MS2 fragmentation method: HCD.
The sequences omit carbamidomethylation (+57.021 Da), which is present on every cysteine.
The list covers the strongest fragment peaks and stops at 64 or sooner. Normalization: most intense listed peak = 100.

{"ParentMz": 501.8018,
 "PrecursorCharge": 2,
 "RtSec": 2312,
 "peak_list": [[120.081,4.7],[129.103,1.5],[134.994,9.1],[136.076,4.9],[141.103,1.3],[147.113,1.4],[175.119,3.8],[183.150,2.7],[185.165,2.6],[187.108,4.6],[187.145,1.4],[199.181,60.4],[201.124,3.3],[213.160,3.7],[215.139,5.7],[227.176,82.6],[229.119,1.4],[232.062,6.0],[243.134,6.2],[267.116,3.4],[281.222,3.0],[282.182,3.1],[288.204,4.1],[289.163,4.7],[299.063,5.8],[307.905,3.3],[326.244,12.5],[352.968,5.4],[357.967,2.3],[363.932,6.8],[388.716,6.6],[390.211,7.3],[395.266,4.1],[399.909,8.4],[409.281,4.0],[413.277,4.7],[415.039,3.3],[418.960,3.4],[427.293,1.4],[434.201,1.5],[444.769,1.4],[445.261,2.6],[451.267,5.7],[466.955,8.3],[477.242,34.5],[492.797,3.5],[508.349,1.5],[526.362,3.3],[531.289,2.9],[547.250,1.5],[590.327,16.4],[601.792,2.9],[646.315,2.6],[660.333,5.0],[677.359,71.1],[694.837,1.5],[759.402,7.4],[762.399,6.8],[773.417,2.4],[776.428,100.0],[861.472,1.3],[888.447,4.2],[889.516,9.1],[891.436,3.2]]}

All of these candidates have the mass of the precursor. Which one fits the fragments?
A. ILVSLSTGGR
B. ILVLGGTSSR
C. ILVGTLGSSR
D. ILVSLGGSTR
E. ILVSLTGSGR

Choice A, ILVSLSTGGR.

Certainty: 99%
Annotated peaks: y1 at 175.119, int(LV-CO) at 185.165, int(VS) at 187.108, a2 at 199.181, int(SL) at 201.124, int(LV) at 213.160, b2 at 227.176, y3 at 289.163, b3 at 326.244, y8(2+) at 388.716, y4 at 390.211, b4-H2O at 395.266, b4 at 413.277, y9(2+) at 445.261, y5 at 477.242, parent-H2O(2+) at 492.797, b5-H2O at 508.349, b5 at 526.362, y6 at 590.327, y7-NH3 at 660.333, y7 at 677.359, y8-NH3 at 759.402, y8 at 776.428, y9 at 889.516